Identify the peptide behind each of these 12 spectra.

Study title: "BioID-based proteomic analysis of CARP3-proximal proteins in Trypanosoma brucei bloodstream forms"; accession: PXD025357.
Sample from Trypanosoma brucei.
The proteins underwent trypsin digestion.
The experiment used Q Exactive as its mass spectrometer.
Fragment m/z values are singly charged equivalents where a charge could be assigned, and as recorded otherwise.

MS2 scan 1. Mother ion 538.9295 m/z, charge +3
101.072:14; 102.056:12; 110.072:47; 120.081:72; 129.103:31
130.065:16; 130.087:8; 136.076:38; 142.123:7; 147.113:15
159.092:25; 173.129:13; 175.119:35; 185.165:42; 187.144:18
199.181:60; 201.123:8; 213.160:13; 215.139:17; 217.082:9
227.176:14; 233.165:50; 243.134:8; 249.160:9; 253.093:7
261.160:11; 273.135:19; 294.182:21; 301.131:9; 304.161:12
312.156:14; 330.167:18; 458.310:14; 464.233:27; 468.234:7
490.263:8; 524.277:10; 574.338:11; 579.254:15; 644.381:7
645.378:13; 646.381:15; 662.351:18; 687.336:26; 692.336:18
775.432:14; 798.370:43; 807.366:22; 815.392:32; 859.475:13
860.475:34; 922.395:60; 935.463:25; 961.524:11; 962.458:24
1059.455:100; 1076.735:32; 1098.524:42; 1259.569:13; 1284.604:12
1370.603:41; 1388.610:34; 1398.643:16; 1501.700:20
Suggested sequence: LLESIHDDIDTMGR
P(correct): 99%
Modifications: none | Order not shown by the fragments: S4-I5, T11-G13
Explained peaks:
mz,ion
102.056,E immonium
110.072,H immonium
175.119,y1
199.181,a2
227.176,b2
312.156,int LES-H2O
330.167,int LES
464.233,y4
579.254,y5
692.336,y6
807.366,y7
922.395,y8
1059.455,y9
1259.569,y11
1370.603,y12-H2O
1388.610,y12
1501.700,y13

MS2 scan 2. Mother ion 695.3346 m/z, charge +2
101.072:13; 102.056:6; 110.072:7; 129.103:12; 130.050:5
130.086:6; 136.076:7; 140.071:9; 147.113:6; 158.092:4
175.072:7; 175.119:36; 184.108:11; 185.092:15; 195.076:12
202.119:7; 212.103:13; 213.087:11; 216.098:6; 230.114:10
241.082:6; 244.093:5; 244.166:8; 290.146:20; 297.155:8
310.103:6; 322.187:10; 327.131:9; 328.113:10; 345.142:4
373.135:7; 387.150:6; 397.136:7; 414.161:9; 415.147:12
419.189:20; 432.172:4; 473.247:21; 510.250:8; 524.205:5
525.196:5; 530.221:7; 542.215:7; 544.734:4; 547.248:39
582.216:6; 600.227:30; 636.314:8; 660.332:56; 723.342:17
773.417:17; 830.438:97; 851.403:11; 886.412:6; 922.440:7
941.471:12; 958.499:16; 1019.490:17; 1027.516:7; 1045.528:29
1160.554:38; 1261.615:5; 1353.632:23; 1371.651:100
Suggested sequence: QTDSQGLLQEDR
P(correct): 99%
Modifications: none | Order not shown by the fragments: Q1-T2
Explained peaks:
mz,ion
101.072,a1
102.056,E immonium
158.092,y1-NH3
175.119,y1
202.119,a2
212.103,b2-H2O
213.087,b2-NH3
216.098,int SQ
230.114,b2
290.146,y2
327.131,b3-H2O
328.113,b3-NH3
345.142,b3
373.135,int QED
414.161,b4-H2O
415.147,b4-NH3
419.189,y3
432.172,b4
530.221,y4-NH3
542.215,b5-H2O
547.248,y4
600.227,b6-NH3
660.332,y5
773.417,y6
830.438,y7
941.471,y8-NH3
958.499,y8
1027.516,y9-H2O
1045.528,y9
1160.554,y10

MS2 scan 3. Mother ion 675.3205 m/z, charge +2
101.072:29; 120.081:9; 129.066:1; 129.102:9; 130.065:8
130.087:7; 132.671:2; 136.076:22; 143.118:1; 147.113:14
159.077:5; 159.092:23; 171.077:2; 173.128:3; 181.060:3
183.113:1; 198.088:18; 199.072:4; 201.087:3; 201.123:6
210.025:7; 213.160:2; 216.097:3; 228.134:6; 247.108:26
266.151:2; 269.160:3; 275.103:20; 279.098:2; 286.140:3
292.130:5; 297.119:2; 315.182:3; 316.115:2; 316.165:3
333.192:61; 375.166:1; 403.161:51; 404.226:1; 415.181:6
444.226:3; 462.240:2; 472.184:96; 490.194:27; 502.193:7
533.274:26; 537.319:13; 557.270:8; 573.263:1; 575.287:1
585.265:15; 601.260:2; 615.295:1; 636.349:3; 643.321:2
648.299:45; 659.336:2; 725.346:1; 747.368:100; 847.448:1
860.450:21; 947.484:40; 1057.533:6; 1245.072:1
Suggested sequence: [Gln->pyro-Glu]-QYQSIVDAEWK
P(correct): 99%
Modifications: cyclisation to pyroglutamate on the N-terminus | Order not shown by the fragments: Q1-Y2
Explained peaks:
mz,ion
101.072,Q immonium
129.102,y1-H2O
130.087,y1-NH3
136.076,Y immonium
147.113,y1
159.092,W immonium
173.128,int SI-CO
183.113,int SI-H2O
198.088,int QS-H2O
201.087,int AE
201.123,int SI
213.160,int IV
216.097,int QS
247.108,a2
275.103,b2
286.140,int VDA
292.130,int YQ
315.182,y2-H2O
316.115,int DAE
316.165,y2-NH3
333.192,y2
375.166,a3
403.161,b3
415.181,int VDAE
444.226,y3-H2O
462.240,y3
472.184,b4-H2O
490.194,b4
502.193,int DAEW
533.274,y4
585.265,b5-H2O
648.299,y5
747.368,y6
860.450,y7
947.484,y8
1057.533,y9-H2O

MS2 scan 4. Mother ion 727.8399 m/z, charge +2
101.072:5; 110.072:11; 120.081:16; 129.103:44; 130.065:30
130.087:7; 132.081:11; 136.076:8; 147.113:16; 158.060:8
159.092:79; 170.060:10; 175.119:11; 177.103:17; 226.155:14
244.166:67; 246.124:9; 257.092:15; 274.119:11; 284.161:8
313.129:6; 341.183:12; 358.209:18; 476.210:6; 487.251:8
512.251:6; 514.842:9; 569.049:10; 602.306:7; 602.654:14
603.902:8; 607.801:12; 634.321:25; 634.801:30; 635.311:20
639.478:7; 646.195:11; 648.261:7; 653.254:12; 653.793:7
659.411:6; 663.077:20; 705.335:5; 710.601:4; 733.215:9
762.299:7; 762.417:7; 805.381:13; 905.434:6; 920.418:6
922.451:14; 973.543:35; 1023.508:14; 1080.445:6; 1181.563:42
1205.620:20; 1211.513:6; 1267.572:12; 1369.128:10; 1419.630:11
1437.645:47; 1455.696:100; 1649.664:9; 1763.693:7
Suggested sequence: WSGTTC[Carbamidomethyl]KFENPK
P(correct): 99%
Modifications: carbamidomethylation on C6 | Order not shown by the fragments: G3-T4
Explained peaks:
mz,ion
120.081,F immonium
129.103,y1-H2O
130.087,y1-NH3
147.113,y1
159.092,W immonium
226.155,y2-H2O
244.166,y2
246.124,a2
274.119,b2
313.129,b3-H2O
341.183,y3-NH3
358.209,y3
476.210,b8-NH3²⁺
487.251,y4
512.251,y8²⁺
634.321,y5
634.801,y11²⁺
762.417,y6
922.451,y7
1080.445,b9-NH3
1181.563,y10
1211.513,b10

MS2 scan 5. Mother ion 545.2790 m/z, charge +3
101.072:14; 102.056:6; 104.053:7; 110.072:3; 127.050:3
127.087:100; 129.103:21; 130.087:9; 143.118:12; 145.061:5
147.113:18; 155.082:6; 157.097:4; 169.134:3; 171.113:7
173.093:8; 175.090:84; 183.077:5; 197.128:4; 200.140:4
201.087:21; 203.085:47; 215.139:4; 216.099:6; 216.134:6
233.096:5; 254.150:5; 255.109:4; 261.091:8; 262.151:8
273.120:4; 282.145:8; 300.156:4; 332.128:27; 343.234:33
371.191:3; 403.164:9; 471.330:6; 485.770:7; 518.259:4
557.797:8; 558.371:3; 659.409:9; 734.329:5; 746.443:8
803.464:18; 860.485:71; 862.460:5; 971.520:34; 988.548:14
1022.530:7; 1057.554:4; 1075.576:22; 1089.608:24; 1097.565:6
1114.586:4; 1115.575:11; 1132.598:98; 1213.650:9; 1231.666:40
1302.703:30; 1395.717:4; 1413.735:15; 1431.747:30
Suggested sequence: AMEAVGSQGGSTSKPVK
P(correct): 99%
Modifications: none | Order not shown by the fragments: A1-M2, T12-S13, P15-V16
Explained peaks:
mz,ion
101.072,Q immonium
102.056,E immonium
104.053,M immonium
127.050,int GS-H2O
129.103,y1-H2O
130.087,y1-NH3
143.118,int AV-CO
145.061,int GS
147.113,y1
157.097,int VG
169.134,int PV-CO
171.113,int AV
173.093,int EA-CO
175.090,a2
183.077,int EA-H2O
197.128,int PV
201.087,int EA
203.085,b2
216.099,int SQ
216.134,int SK
233.096,int ME-CO
255.109,int GSQ-H2O
261.091,int ME
273.120,int GSQ
282.145,int EAV-H2O
300.156,int EAV
332.128,b3
343.234,y3
403.164,b4
471.330,y4
485.770,y10-H2O²⁺
557.797,y12-H2O²⁺
659.409,y6
746.443,y7
803.464,y8
860.485,y9
971.520,y10-NH3
988.548,y10
1075.576,y11
1114.586,y12-H2O
1115.575,y12-NH3
1132.598,y12
1213.650,y13-H2O
1231.666,y13
1302.703,y14
1413.735,y15-H2O
1431.747,y15

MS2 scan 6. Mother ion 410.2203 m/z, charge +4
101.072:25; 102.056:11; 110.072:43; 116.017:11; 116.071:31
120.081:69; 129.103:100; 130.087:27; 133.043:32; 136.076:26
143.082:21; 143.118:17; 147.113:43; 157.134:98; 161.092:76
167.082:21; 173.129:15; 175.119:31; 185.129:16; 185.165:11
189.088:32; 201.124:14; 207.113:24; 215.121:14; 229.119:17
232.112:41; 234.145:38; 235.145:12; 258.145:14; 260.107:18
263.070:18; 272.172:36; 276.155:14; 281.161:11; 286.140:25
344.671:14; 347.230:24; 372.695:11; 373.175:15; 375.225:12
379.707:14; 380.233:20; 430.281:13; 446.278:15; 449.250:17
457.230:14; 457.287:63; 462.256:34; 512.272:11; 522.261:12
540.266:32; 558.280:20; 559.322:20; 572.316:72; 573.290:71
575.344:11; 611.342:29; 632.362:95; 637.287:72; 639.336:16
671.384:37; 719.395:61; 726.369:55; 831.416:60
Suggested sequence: RYHTVSFAQC[Carbamidomethyl]IKK
P(correct): 90%
Modifications: carbamidomethylation on C10 | Order not shown by the fragments: R1-H3, V5-S6, F7-K12
Explained peaks:
mz,ion
101.072,Q immonium
110.072,H immonium
120.081,F immonium
129.103,y1-H2O
130.087,y1-NH3
133.043,C(cam) immonium
136.076,Y immonium
147.113,y1
229.119,b3²⁺
372.695,b6²⁺
457.230,b3
540.266,b4-H2O
558.280,b4
639.336,b5-H2O
726.369,b6-H2O

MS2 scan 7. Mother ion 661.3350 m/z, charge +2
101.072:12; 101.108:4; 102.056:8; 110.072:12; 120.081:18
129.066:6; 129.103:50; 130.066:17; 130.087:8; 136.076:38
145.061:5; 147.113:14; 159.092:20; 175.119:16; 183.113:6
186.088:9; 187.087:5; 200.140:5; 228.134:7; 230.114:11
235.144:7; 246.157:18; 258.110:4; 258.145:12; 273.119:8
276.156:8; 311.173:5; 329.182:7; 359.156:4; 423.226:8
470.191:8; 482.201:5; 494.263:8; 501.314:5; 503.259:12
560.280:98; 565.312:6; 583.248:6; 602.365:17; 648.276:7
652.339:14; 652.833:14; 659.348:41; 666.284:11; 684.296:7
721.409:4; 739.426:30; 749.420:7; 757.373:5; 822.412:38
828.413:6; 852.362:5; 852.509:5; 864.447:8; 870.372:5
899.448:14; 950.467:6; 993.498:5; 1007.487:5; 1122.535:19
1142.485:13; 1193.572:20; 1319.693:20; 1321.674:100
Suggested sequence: KAEEDALAAFEK
P(correct): 99%
Modifications: none | Order not shown by the fragments: A6-L7
Explained peaks:
mz,ion
101.108,a1
102.056,E immonium
120.081,F immonium
129.103,y1-H2O
130.087,y1-NH3
147.113,y1
183.113,b2-NH3
200.140,b2
258.145,y2-H2O
276.156,y2
311.173,b3-H2O
329.182,b3
423.226,y3
494.263,y4
749.420,y7
757.373,b7
828.413,b8
864.447,y8
899.448,b9
993.498,y9
1122.535,y10
1193.572,y11
1321.674,prec

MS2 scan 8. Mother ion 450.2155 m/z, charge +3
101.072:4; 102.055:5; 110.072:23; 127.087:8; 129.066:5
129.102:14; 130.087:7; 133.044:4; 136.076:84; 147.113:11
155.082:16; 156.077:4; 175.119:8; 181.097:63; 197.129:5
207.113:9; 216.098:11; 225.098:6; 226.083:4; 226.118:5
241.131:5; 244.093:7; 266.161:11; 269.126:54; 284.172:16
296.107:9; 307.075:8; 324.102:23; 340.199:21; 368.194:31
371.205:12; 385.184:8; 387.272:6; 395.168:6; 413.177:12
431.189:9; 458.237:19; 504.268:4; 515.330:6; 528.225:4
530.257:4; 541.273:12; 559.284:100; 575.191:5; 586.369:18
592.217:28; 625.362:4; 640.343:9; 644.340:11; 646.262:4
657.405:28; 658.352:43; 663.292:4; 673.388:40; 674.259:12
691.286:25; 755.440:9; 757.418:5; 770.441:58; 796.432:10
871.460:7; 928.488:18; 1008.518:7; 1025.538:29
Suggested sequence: YC[Carbamidomethyl]PGNVVTSSHK
P(correct): 99%
Modifications: carbamidomethylation on C2 | Order not shown by the fragments: Y1-C2
Explained peaks:
mz,ion
110.072,H immonium
127.087,int PG-CO
129.102,y1-H2O
130.087,y1-NH3
133.044,C(cam) immonium
136.076,Y immonium
147.113,y1
155.082,int PG
225.098,int SH
266.161,y2-H2O
269.126,int PGN
284.172,y2
296.107,a2
324.102,b2
368.194,int PGNV
371.205,y3
413.177,int TSSH
458.237,y4
504.268,y10-H2O²⁺
541.273,y5-H2O
559.284,y5
575.191,b5-NH3
592.217,b5
640.343,y6-H2O
658.352,y6
663.292,a6
674.259,b6-NH3
691.286,b6
757.418,y7
871.460,y8
928.488,y9
1008.518,y10-NH3
1025.538,y10

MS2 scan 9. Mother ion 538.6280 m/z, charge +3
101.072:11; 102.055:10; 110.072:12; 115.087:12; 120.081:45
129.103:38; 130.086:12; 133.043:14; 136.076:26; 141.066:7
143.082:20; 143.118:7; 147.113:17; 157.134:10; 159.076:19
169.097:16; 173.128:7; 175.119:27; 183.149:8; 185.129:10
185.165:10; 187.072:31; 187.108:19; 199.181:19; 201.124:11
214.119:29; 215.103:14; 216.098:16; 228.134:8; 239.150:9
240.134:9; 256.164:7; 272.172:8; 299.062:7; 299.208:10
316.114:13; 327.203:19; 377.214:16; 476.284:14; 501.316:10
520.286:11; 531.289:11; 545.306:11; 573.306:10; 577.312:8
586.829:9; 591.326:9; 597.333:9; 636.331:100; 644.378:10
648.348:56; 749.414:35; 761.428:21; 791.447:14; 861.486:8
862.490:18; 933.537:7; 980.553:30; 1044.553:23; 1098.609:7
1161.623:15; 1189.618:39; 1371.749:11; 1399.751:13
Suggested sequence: VDVQKPADM[Oxidation]LNIVR
P(correct): 90%
Modifications: oxidation on M9 | Order not shown by the fragments: V1-D2, V3-Q4, P6-D8, M9-L10, N11-V13
Explained peaks:
mz,ion
101.072,Q immonium
175.119,y1
187.108,a2
215.103,b2
501.316,y4
586.829,y10²⁺
761.428,y6
980.553,y9-CH4SO
1044.553,y9

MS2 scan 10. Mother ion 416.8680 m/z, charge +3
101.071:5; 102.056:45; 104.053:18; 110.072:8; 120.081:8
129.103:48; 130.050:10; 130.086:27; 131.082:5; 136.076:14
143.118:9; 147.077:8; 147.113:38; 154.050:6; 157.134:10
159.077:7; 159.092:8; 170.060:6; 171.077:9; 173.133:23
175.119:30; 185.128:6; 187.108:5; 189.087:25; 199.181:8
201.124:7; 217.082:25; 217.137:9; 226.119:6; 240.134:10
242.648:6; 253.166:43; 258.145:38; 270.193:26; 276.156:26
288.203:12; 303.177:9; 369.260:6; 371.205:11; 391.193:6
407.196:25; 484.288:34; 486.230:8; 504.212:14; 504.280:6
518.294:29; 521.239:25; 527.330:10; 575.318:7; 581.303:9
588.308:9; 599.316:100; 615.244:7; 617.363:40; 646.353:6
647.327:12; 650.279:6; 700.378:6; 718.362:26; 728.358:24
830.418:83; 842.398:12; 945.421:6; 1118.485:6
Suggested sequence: LRVDDENMEK
P(correct): 99%
Modifications: none | Order not shown by the fragments: L1-R2
Explained peaks:
mz,ion
102.056,E immonium
104.053,M immonium
129.103,y1-H2O
130.086,y1-NH3
147.113,y1
242.648,b4²⁺
253.166,b2-NH3
258.145,y2-H2O
270.193,b2
276.156,y2
369.260,b3
371.205,int RVD
407.196,y3
484.288,b4
486.230,int RVDD
504.212,y4-NH3
521.239,y4
581.303,b5-H2O
599.316,b5
650.279,y5
728.358,b6
842.398,b7
1118.485,y9-NH3

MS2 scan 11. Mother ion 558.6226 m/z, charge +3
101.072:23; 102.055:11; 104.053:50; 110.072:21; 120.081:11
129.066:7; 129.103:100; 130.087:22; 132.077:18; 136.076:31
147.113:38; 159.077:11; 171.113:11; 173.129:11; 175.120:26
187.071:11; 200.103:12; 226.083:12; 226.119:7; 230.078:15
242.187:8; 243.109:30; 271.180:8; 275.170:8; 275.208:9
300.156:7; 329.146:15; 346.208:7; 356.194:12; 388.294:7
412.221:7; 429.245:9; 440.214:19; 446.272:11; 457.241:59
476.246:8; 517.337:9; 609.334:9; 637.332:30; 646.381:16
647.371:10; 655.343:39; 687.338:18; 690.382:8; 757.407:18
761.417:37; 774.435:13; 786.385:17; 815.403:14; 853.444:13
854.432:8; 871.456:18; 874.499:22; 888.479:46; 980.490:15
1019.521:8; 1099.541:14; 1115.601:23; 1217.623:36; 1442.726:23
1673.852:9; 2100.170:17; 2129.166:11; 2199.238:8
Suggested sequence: KNDVPTMNQEELKK
P(correct): 99%
Modifications: none | Order not shown by the fragments: K1-V4, P5-T6
Explained peaks:
mz,ion
101.072,Q immonium
102.055,E immonium
104.053,M immonium
129.103,y1-H2O
130.087,y1-NH3
147.113,y1
226.119,b2-NH3
275.208,y2
329.146,int NDV
388.294,y3
429.245,a4
440.214,b4-NH3
457.241,b4
517.337,y4
637.332,b6-H2O
646.381,y5
655.343,b6
757.407,y6-NH3
774.435,y6
786.385,b7
871.456,y7-NH3
888.479,y7
1019.521,y8
1217.623,y10
1673.852,prec

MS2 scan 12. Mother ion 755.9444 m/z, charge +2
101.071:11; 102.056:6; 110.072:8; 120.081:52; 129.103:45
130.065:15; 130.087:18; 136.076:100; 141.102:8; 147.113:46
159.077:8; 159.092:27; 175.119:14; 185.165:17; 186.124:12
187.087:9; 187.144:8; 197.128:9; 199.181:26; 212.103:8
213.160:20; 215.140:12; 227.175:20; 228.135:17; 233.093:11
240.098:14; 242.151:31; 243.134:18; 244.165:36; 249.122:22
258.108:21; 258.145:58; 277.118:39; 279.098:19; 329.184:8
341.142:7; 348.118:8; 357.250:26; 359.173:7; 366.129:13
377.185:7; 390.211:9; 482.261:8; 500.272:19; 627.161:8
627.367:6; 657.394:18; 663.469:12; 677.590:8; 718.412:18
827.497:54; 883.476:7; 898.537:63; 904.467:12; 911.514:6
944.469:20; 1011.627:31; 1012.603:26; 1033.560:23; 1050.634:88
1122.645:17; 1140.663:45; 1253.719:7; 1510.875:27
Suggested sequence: SGLLELAGLVEGKPK
P(correct): 99%
Modifications: none | Order not shown by the fragments: S1-L3, G8-L9, V10-K13
Explained peaks:
mz,ion
102.056,E immonium
129.103,y1-H2O
130.087,y1-NH3
147.113,y1
242.151,int LAG
244.165,y2
258.145,b3
482.261,b5-H2O
500.272,b5
657.394,y6
827.497,y8
898.537,y9
1011.627,y10
1122.645,y11-H2O
1140.663,y11